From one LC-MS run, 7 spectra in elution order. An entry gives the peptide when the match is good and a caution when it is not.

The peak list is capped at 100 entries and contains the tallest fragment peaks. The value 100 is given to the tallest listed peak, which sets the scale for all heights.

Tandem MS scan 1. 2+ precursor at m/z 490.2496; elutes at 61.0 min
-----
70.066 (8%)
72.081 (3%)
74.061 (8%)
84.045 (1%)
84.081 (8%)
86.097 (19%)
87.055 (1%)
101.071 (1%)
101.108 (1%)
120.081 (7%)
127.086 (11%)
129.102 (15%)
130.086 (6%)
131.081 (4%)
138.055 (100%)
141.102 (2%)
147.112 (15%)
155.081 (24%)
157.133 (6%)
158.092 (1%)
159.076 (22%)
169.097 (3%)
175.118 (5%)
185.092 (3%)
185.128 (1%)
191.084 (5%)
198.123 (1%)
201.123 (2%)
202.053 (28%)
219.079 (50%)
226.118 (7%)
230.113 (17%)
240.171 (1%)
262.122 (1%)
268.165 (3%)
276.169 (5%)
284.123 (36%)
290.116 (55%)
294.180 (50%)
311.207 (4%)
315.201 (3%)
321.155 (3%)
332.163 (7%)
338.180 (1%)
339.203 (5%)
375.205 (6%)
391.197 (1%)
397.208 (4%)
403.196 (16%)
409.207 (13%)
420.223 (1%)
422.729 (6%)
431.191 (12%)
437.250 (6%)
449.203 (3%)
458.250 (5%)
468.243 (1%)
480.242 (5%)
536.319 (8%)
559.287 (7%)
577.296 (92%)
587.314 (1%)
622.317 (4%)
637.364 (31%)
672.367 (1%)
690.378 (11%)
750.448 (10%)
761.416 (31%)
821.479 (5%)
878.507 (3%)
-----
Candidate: M[+15.9949]AAIIDAMK
Assignment confidence: probable, 95%
Elemental formula: C41H74N10O13S2
Mass error: -3.2 ppm
Residues the ladder does not order: M1-A2, I5-M8
Fragment annotation: 84.08 [immonium K-NH3], 86.10 [immonium L/I], 101.11 [immonium K], 129.10 [y1-H2O], 130.09 [y1-NH3], 147.11 [y1], 155.08 [b2-CH4SO], 191.08 [a2], 219.08 [b2], 226.12 [b3-CH4SO], 262.12 [a3], 290.12 [b3], 332.16 [y3-NH3], 375.21 [a4], 403.20 [b4], 431.19 [int(IDAM)], 458.25 [parent-CH4SO^2], 559.29 [y5-H2O], 577.30 [y5], 672.37 [y6-H2O], 690.38 [y6], 761.42 [y7]

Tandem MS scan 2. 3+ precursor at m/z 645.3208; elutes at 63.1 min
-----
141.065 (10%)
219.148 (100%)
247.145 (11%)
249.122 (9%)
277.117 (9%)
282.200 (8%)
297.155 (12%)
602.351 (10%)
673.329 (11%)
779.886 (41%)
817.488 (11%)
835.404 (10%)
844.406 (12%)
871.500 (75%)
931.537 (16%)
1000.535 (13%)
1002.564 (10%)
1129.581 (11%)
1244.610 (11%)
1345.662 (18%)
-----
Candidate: VFEGGVTDEEPTKEQLR
Assignment confidence: probable, 90%
Elemental formula: C83H132N22O31
Mass error: -1.2 ppm
Residues the ladder does not order: V1-F2, G4-V6, P11-R17
Fragment annotation: 219.15 [a2], 247.15 [b2], 249.12 [int(FE-CO)], 277.12 [int(FE)], 673.33 [y11^2], 779.89 [y14^2], 835.40 [y15-H2O^2], 844.41 [y15^2], 871.50 [y7], 1000.54 [y8], 1129.58 [y9], 1244.61 [y10], 1345.66 [y11]

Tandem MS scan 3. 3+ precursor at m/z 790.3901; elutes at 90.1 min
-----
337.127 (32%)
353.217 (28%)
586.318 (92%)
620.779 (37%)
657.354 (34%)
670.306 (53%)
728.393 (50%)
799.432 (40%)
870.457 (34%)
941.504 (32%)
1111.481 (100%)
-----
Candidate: SGQPNADSAESLTVAAAAAAPEAAAK
Assignment confidence: uncertain, 60%
Other possibilities: other, uncertain, 40%
Fragment annotation: 586.32 [y6], 657.35 [y7], 728.39 [y8], 799.43 [y9], 870.46 [y10], 941.50 [y11]

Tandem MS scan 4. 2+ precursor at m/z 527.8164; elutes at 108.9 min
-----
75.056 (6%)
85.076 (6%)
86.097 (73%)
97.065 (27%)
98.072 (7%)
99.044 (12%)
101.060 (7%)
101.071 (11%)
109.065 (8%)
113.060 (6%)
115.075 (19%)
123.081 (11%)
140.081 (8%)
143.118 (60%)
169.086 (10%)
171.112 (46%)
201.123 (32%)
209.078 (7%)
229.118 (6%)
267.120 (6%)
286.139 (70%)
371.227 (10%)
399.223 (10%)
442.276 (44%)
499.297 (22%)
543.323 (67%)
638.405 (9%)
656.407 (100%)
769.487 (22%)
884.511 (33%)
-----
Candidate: GLDILTPLGR
Assignment confidence: secure, 99%
Elemental formula: C47H83N13O14
Mass error: +0.0 ppm
Residues the ladder does not order: G1-L2, P7-R10
Fragment annotation: 86.10 [immonium L/I], 143.12 [a2], 171.11 [b2], 201.12 [int(LD-CO)], 229.12 [int(LD)], 286.14 [b3], 371.23 [a4], 399.22 [b4], 442.28 [y4], 543.32 [y5], 656.41 [y6], 769.49 [y7], 884.51 [y8]

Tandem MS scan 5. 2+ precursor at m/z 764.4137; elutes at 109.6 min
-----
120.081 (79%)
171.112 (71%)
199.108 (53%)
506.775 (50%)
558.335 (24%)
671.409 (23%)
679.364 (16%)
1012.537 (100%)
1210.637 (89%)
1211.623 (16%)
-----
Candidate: VAFPTPEDIGGGIVR
Assignment confidence: probable, 90%
Elemental formula: C69H110N18O21
Mass error: +2.3 ppm
Residues the ladder does not order: V1-A2, P4-T5, P6-D8, G10-R15
Fragment annotation: 120.08 [immonium F], 171.11 [b2], 199.11 [int(PT)], 506.78 [y10^2], 558.34 [y6], 671.41 [y7], 679.36 [y13^2], 1012.54 [y10], 1210.64 [y12]

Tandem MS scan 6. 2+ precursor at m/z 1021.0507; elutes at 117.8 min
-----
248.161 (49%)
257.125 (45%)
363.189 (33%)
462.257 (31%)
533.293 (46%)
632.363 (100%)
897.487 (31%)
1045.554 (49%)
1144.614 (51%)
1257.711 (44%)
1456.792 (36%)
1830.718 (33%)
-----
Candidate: SQQQLAQLVAENVVAVDTK
Assignment confidence: secure, 99%
Elemental formula: C87H149N25O31
Mass error: +0.8 ppm
Residues the ladder does not order: S1-L5, A6-Q7, A10-V13, T18-K19
Fragment annotation: 248.16 [y2], 257.13 [int(QQ)], 363.19 [y3], 462.26 [y4], 533.29 [y5], 632.36 [y6], 897.49 [b8], 1045.55 [y10], 1144.61 [y11], 1257.71 [y12], 1456.79 [y14]

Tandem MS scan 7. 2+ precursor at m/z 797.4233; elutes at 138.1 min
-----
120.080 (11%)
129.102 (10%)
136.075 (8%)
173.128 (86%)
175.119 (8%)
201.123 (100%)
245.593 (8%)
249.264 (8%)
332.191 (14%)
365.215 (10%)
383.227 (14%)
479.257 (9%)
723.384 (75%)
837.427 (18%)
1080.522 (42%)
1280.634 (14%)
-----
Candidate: TVLSIGWNPFFANK
Assignment confidence: secure, 99%
Elemental formula: C77H112N18O19
Mass error: -1.9 ppm
Residues the ladder does not order: T1-V2, S4-I5, G6-W7, P9-F10, A12-K14
Fragment annotation: 120.08 [immonium F], 129.10 [y1-H2O], 173.13 [a2], 201.12 [b2], 332.19 [y3], 383.23 [b4-H2O], 479.26 [y4], 723.38 [y6], 837.43 [y7], 1080.52 [y9], 1280.63 [y11]

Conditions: Derived from Chlamydomonas reinhardtii. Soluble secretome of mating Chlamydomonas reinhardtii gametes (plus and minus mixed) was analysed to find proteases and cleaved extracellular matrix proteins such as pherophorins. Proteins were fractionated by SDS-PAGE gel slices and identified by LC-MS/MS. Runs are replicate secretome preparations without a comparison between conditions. Sample details: material: soluble secretome of mating gametes; extract: SDS-PAGE gel slice, tryptic digest. Proteins were proteolysed with trypsin. MS used: Orbitrap Fusion.